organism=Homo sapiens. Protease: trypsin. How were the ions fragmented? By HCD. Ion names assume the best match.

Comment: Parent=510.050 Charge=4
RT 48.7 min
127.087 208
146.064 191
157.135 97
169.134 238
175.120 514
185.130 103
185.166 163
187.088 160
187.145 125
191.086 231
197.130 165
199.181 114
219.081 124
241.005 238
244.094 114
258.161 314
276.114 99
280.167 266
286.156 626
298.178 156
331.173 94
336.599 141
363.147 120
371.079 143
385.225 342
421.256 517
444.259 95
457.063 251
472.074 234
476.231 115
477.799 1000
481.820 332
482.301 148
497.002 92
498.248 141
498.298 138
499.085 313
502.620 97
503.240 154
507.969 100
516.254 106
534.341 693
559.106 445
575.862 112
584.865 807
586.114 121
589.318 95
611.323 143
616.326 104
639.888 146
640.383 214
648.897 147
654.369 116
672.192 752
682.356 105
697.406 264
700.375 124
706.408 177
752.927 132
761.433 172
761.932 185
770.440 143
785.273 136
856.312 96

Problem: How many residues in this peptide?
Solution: 17 residues.

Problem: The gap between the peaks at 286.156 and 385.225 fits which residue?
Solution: The gap comes to 99.069. The residue that fits is valine (V), residue mass 99.068.

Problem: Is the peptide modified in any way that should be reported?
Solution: No, nothing to report.

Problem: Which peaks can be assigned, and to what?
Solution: 175.120 [y1] | 421.256 [y7^2+] | 477.799 [y8^2+] | 534.341 [y9^2+] | 584.865 [y10^2+] | 648.897 [y11^2+] | 706.408 [y12^2+] | 770.440 [y13^2+] | 286.156 [b2] | 385.225 [b3] | 654.369 [y5-NH3] | 575.862 [y10-H2O^2+] | 639.888 [y11-H2O^2+] | 640.383 [y11-NH3^2+] | 697.406 [y12-H2O^2+] | 761.433 [y13-H2O^2+] | 761.932 [y13-NH3^2+] | 258.161 [a2] | 157.135 [internal-IA-CO] | 169.134 [internal-VP-CO] | 185.130 [internal-IA] | 197.130 [internal-VP] | 244.094 [internal-QD]

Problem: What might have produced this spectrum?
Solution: VWVLQDQTLIAVPRKDR [very high]

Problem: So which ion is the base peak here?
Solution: m/z 477.799 is y8^2+: the last 8 residues (IAVPRKDR), charge 2+.

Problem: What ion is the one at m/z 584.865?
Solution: The peak at m/z 584.865 is the ion y10^2+, which here means the last 10 residues (TLIAVPRKDR), charge 2+.

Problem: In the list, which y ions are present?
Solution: y1, y7, y8, y9, y10, y11, y12 and y13.